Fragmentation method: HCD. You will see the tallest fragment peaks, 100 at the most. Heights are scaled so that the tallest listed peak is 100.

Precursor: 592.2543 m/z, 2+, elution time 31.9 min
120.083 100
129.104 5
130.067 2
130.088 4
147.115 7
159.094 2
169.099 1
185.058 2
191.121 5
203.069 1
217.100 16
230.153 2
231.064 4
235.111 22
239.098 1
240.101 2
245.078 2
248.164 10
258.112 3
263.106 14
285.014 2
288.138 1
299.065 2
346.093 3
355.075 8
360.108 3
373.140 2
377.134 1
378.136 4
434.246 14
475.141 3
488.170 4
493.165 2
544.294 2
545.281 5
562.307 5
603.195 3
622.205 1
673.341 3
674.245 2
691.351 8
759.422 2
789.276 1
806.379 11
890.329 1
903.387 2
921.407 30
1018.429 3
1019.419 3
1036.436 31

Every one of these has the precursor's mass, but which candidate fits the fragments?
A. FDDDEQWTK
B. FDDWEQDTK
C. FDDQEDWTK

The answer is A.

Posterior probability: 99%
What each peak is: imm. F 120.083, y8 1036.436, y7 921.407, a2 235.111, y3 434.246, b2 263.106, y6 806.379, y2 248.164, y5 691.351, y1 147.115, y4 562.307, y4-NH3 545.281, y1-H2O 129.104, internal-DDEQ 488.170, b3 378.136, y1-NH3 130.088, internal-DD 231.064, y8-NH3 1019.419, internal-DDE 360.108, internal-EQ 258.112, y8-H2O 1018.429, y5-H2O 673.341, internal-DDDE 475.141, internal-DDD 346.093, imm. W 159.094, y4-H2O 544.294, internal-DEQ 373.140, b4 493.165, internal-DE 245.078, y2-H2O 230.153, internal-EQ-H2O 240.101, internal-DD-CO 203.069, internal-WT 288.138, b5 622.205